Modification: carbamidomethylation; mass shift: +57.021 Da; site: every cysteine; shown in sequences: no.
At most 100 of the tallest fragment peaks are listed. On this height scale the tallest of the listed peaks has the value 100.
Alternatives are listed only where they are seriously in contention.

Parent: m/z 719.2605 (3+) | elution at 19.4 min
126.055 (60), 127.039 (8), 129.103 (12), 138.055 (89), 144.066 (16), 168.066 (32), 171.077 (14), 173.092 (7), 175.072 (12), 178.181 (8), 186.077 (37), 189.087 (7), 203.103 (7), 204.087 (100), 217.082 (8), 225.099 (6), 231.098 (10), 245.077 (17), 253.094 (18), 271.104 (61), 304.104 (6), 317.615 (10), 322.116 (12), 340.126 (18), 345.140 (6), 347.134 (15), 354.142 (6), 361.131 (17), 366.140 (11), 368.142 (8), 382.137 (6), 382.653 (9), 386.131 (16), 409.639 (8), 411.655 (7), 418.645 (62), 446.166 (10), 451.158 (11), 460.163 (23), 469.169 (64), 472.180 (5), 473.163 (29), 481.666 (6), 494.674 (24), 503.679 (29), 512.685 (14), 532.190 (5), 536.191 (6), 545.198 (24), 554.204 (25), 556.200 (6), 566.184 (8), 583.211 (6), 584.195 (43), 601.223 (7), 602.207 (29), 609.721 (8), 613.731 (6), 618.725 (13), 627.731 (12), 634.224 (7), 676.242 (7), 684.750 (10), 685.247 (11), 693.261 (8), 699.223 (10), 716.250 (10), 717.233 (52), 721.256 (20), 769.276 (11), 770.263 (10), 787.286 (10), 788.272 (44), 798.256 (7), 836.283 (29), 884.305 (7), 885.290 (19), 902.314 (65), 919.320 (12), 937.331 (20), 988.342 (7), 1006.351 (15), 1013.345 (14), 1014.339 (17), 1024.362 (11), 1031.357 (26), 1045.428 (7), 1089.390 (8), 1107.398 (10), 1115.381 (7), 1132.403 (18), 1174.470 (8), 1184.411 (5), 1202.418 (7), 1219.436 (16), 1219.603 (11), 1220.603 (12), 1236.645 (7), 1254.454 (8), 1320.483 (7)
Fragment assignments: no assignments
Sequences that fit: no confident match
Measured neutral mass: 2154.760 Da

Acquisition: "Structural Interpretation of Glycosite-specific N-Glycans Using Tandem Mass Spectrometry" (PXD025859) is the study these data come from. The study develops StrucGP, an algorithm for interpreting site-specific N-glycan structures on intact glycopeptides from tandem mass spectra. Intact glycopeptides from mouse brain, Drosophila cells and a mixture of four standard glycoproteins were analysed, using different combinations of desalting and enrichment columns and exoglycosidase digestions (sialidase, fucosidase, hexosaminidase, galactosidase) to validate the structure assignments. Proteins were proteolysed with trypsin. Tandem mass spectra were obtained on Orbitrap Fusion Lumos by means of HCD fragmentation.